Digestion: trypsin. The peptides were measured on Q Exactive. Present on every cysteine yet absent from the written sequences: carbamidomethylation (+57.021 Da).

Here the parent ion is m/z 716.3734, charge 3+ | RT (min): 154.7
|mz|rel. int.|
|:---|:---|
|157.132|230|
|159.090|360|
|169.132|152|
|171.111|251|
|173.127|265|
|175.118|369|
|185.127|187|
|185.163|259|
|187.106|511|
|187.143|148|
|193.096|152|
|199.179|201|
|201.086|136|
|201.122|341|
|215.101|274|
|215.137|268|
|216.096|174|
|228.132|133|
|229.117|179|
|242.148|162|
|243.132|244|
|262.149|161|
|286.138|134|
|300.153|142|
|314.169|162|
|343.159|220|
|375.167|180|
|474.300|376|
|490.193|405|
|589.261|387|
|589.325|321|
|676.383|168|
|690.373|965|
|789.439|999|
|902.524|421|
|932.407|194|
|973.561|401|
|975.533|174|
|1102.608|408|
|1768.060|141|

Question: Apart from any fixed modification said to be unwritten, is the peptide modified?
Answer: Affirmative: oxidation on M4.

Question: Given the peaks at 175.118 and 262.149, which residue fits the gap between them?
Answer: A gap of 87.031 fits serine (S), residue mass 87.032.

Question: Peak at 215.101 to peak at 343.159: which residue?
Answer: The match is glutamine (Q): gap 128.058, residue mass 128.059.

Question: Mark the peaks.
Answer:
* 175.118 = y_1 +R
* 262.149 = y_2 +S
* 474.300 = y_4 +LV
* 589.325 = y_5 +D
* 690.373 = y_6 +T
* 789.439 = y_7 +V
* 902.524 = y_8 +I
* 973.561 = y_9 +A
* 1102.608 = y_10 +E
* 215.101 = b_2 +DV
* 343.159 = b_3 +Q
* 490.193 = b_4 +M(ox)
* 589.261 = b_5 +V
* 932.407 = b_8 +QSQ
* 187.106 = a_2
* 157.132 = AI-CO internal
* 173.127 = VT-CO internal
* 185.127 = AI internal
* 201.086 = EA internal
* 201.122 = VT internal
* 215.137 = IE-CO internal
* 216.096 = QS internal
* 228.132 = VQ internal
* 229.117 = DL internal
* 242.148 = QI internal
* 243.132 = IE internal
* 314.169 = IEA internal
* 375.167 = VQM(ox) internal

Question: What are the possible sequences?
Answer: DVQM(ox)VQSQIEAIVTDLVSR, 0.99

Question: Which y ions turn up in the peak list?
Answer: y1, y2, y4, y5, y6, y7, y8, y9 and y10.

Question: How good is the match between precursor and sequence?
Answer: A theoretical m/z of 716.3719 puts the error at +2.0 ppm.